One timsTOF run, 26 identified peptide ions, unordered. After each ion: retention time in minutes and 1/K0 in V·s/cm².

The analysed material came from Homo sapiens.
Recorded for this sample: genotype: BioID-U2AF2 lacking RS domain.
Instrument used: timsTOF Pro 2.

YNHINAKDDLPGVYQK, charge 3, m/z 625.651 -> 1/K0 0.911, RT 43.6 min
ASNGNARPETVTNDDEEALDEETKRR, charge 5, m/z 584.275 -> 1/K0 0.885, RT 43.3 min
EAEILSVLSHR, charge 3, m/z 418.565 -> 1/K0 0.770, RT 65.3 min
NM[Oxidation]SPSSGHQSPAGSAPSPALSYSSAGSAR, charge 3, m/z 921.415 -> 1/K0 1.049, RT 44.2 min
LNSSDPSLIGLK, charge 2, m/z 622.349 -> 1/K0 0.963, RT 60.1 min
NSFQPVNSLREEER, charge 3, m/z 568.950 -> 1/K0 0.869, RT 47.1 min
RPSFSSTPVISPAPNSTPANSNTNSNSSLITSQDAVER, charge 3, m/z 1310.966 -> 1/K0 1.177, RT 66.1 min
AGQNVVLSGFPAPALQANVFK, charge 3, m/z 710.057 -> 1/K0 0.903, RT 90.6 min
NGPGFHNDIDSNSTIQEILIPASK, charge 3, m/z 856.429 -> 1/K0 0.975, RT 78.3 min
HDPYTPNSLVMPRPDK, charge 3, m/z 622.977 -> 1/K0 0.926, RT 52.3 min
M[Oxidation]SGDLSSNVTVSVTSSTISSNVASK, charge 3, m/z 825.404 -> 1/K0 1.095, RT 66.5 min
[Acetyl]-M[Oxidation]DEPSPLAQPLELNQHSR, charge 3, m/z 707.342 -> 1/K0 0.945, RT 69.4 min
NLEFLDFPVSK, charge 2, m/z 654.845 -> 1/K0 0.949, RT 85.8 min
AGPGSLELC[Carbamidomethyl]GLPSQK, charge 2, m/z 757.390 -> 1/K0 1.053, RT 62.0 min
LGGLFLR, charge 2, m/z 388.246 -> 1/K0 0.774, RT 66.1 min
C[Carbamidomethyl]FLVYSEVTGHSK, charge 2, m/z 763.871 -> 1/K0 1.079, RT 58.4 min
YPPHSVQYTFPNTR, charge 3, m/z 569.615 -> 1/K0 0.854, RT 51.4 min
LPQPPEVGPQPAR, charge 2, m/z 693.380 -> 1/K0 0.996, RT 54.0 min
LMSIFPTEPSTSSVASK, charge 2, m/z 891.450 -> 1/K0 1.118, RT 74.1 min
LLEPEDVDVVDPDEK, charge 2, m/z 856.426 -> 1/K0 1.099, RT 69.7 min
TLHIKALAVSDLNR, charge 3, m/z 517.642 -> 1/K0 0.852, RT 56.0 min
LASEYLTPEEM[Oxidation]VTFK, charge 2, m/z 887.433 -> 1/K0 1.112, RT 70.1 min
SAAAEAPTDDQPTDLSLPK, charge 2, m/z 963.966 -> 1/K0 1.139, RT 60.4 min
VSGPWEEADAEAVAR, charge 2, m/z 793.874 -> 1/K0 1.062, RT 61.3 min
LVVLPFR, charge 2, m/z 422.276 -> 1/K0 0.785, RT 71.2 min
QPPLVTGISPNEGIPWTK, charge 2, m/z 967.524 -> 1/K0 1.185, RT 81.3 min